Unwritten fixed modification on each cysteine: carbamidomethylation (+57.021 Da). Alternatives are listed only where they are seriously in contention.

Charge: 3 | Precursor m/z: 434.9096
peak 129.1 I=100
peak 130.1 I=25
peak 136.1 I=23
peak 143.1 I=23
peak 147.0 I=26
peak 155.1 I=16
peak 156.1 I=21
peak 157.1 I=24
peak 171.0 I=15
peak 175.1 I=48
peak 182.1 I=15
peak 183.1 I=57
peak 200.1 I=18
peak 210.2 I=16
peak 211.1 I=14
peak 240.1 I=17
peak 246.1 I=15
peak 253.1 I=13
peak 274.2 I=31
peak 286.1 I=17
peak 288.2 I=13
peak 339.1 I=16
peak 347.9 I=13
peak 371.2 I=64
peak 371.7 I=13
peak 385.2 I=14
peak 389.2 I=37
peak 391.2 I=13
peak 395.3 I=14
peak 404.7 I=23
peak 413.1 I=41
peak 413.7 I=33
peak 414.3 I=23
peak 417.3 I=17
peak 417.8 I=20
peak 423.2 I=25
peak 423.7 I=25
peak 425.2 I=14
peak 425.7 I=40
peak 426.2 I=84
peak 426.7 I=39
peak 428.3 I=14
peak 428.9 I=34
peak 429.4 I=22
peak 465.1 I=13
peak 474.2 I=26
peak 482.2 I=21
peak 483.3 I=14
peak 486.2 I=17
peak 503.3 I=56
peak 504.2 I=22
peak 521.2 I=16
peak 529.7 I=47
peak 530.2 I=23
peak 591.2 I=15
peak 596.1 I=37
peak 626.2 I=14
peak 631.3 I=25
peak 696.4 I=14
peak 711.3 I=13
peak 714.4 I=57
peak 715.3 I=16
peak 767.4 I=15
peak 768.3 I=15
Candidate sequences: {"QVQTSQKNTLR": "high"}
Modified residues: none | Error: +1.4 ppm | Bond coverage: 7 of 10 | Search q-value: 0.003 | Source protein: Desmoplakin (DSP, P15924) | Residues: 2452-2462 | Neutral mass: 1301.707 Da | Order not shown by the fragments: Q1-Q3, S5-Q6
Interpreted peaks: y1 175.1; y2 288.2; y3 389.2; y4 503.3; y5 631.3; y7²⁺ 423.7; y8²⁺ 474.2; y1-H2O 157.1; y4-NH3 486.2; b2-H2O 210.2; b3-NH3 339.1; a2 200.1; precursor-H2O³⁺ 428.9; y4 iso1 504.2

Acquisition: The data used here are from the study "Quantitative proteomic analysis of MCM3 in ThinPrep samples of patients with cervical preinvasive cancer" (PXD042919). Biological source: Homo sapiens. The sample: material: cervical cytology cells (ThinPrep liquid-based sample); method: Orbitrap Fusion Lumos, DDA. Digestion of the proteins employed trypsin. MS2 resolution: low (0.5 m/z tolerance).